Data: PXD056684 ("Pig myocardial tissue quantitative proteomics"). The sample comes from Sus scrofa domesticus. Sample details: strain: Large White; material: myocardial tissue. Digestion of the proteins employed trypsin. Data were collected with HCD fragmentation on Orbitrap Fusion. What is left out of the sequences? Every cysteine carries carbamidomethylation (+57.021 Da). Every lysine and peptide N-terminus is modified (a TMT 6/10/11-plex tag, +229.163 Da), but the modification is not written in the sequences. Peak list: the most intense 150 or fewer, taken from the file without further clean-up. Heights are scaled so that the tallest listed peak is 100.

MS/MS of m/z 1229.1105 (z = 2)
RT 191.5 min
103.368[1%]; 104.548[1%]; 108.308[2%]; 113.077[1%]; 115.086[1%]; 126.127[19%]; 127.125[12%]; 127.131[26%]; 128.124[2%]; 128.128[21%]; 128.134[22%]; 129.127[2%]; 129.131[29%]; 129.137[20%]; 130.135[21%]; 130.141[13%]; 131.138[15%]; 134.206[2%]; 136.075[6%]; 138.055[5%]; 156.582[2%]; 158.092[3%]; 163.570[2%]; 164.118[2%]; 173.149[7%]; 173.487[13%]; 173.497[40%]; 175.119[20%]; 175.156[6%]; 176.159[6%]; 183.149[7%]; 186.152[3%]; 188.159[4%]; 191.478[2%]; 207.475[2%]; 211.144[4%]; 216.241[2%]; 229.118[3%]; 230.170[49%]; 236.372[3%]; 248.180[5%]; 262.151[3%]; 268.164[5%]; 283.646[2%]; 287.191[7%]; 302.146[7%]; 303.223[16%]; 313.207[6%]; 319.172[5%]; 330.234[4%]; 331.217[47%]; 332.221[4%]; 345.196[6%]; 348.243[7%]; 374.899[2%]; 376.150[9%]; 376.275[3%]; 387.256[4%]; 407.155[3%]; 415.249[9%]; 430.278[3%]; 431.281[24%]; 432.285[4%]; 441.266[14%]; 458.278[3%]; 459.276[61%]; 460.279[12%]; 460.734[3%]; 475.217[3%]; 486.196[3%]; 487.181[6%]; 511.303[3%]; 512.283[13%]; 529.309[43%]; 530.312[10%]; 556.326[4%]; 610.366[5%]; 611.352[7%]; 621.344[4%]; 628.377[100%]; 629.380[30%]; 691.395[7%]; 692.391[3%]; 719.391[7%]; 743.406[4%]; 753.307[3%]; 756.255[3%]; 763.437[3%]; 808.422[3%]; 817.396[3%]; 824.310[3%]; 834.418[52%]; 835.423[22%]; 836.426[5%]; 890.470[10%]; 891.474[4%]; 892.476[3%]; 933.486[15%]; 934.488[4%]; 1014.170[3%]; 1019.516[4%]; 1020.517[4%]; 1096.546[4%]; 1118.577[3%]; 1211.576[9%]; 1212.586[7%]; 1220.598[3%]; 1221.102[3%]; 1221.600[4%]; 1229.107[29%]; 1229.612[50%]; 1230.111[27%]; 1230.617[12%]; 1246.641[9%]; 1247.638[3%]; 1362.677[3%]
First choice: TQPYDVYDQVEFDVPIGSR (prob. 0.99)
Modified residues: only the fixed ones | Chemical formula: C108[13C]4H166N25[15N]O36 | Calculated monoisotopic mass: 2456.2063 Da | Precursor mass error: +0.1 ppm | Bonds covered: 17 of 18 | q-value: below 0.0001 | Observed mass: 2456.206 Da
Annotated peaks: 126.127 (reporter ion) | 127.125 (reporter ion) | 127.131 (reporter ion) | 128.124 (reporter ion) | 128.128 (reporter ion) | 128.134 (reporter ion) | 129.127 (reporter ion) | 129.131 (reporter ion) | 129.137 (reporter ion) | 130.135 (reporter ion) | 130.141 (reporter ion) | 131.138 (reporter ion) | 136.075 (immonium Y) | 158.092 (y1-NH3) | 175.119 (y1) | 183.149 (internal-PI-CO) | 211.144 (internal-PI) | 229.118 (internal-VE) | 230.170 (whole tag) | 262.151 (y2) | 268.164 (internal-PIG) | 302.146 (y3-NH3) | 303.223 (a1) | 319.172 (y3) | 331.217 (b1) | 332.221 (b1 M+1) | 376.150 (internal-PYD) | 407.155 (internal-YDQ) | 431.281 (a2) | 432.285 (a2 M+1) | 441.266 (b2-H2O) | 459.276 (b2) | 460.279 (b2 M+1) | 475.217 (internal-PYDV) | 511.303 (y5-H2O) | 512.283 (y5-NH3) | 529.309 (y5) | 530.312 (y5 M+1) | 556.326 (b3) | 610.366 (y6-H2O) | 611.352 (y6-NH3) | 628.377 (y6) | 629.380 (y6 M+1) | 691.395 (a4) | 719.391 (b4) | 743.406 (y7) | 753.307 (internal-PYDVYD) | 817.396 (b5-NH3) | 834.418 (b5) | 835.423 (b5 M+1) | 836.426 (b5 M+2) | 890.470 (y8) | 891.474 (y8 M+1) | 892.476 (y8 M+2) | 933.486 (b6) | 934.488 (b6 M+1) | 1019.516 (y9) | 1020.517 (y9 M+1) | 1096.546 (b7) | 1118.577 (y10) | 1211.576 (b8) | 1212.586 (b8 M+1) | 1220.598 (parent-NH3++) | 1221.102 (parent-NH3++ M+1) | 1221.600 (parent-NH3++ M+2) | 1229.107 (parent++) | 1229.612 (parent++ M+1) | 1230.111 (parent++ M+2) | 1230.617 (parent++ M+3) | 1246.641 (y11) | 1247.638 (y11 M+1)